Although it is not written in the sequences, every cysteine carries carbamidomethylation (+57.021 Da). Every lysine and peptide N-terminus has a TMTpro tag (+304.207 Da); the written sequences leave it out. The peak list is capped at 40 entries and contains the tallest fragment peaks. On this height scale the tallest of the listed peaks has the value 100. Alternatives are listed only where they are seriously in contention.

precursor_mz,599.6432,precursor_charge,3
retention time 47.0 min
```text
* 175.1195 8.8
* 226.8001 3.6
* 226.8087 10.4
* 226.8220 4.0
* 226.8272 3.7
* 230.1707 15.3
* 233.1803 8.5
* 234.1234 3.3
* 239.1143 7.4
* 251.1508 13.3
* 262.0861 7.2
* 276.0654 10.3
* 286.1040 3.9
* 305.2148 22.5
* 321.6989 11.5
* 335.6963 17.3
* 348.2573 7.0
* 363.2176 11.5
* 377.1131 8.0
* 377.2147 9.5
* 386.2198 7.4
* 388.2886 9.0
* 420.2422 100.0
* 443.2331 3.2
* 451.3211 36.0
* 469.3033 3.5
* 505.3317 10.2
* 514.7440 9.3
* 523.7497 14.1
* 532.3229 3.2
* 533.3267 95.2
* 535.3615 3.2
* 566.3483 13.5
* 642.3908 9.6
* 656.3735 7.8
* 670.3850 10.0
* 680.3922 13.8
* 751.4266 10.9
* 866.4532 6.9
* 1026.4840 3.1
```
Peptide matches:
1. DLHTCDANDK, probability 0.99
Molecular formula: C62[13C]14H123N17[15N]4O26S; Mass error: +3.2 ppm; Matched intensity: 78%; Protein: Monooxygenase, DBH-like 1 (Moxd1, A0ABK0LIP5); Residues whose order the peaks leave open: none
What each peak is: 420.2422 = b1 | 533.3267 = b2 | 451.3211 = y1 | 305.2148 = intact tag | 335.6963 = b3++ | 523.7497 = b6++ | 680.3922 = y3 | 566.3483 = y2 | 251.1508 = int(LH) | 751.4266 = y4 | 276.0654 = int(CD) | 505.3317 = a2 | 670.3850 = b3 | 642.3908 = a3 | 377.2147 = b4-H2O++ | 514.7440 = b6-H2O++ | 377.1131 = int(TCD) | 386.2198 = b4++ | 239.1143 = int(HT) | 262.0861 = int(TC) | 866.4532 = y5 | 1026.4840 = y6

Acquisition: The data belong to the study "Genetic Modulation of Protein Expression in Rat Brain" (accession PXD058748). Sample source (organism): Rattus norvegicus. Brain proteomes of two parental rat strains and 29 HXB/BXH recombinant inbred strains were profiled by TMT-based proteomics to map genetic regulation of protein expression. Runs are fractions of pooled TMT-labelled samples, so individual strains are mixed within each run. Experimental condition: material: whole brain. The protein sample was treated with trypsin for digestion. Measured on Orbitrap Fusion (HCD).